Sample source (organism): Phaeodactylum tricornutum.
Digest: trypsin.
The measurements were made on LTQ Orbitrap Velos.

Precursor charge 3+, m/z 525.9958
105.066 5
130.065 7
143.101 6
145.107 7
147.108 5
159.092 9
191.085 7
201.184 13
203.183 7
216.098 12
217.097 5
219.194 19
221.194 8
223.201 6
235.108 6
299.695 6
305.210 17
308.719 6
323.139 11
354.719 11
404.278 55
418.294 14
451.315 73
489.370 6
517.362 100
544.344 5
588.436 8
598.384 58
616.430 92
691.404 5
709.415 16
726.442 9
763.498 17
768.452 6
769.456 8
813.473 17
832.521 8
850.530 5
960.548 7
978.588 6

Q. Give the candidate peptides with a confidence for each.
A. [iTRAQ8plex]-VLVFSQFK[iTRAQ8plex]
Certainty: firm, 99%

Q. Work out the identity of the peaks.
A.
- 216.098: internal-SQ
- 217.097: internal-FS-H2O
- 235.108: internal-FS
- 299.695: y2++
- 305.210: whole tag
- 404.278: b1+
- 451.315: y1+
- 489.370: a2+
- 517.362: b2+
- 588.436: a3+
- 598.384: y2+
- 616.430: b3+
- 709.415: y3-NH3+
- 726.442: y3+
- 763.498: b4+
- 813.473: y4+
- 832.521: b5-H2O+
- 850.530: b5+
- 960.548: y5+
- 978.588: b6+

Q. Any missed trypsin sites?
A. None were missed.

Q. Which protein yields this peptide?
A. Uncharacterized protein (PHATRDRAFT_13093, B7G1F5), residues 361 to 368.

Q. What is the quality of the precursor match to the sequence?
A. The theoretical m/z is 525.9955, which gives an error of +0.6 ppm.

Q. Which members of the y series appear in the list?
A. y1, y2, y3, y4 and y5.